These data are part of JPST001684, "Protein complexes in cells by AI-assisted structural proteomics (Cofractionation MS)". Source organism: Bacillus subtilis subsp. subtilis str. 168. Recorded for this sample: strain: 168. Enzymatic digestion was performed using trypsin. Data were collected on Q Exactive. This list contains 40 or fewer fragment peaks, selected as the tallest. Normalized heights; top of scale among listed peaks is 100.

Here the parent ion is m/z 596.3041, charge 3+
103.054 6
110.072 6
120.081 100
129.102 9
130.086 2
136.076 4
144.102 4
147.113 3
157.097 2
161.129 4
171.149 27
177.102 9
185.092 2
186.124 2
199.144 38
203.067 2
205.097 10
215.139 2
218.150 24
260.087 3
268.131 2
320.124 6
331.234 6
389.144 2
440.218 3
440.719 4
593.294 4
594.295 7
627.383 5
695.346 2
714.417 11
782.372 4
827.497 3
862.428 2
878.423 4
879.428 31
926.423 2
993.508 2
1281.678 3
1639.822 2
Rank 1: no confident match
Observed mass: 1785.890 Da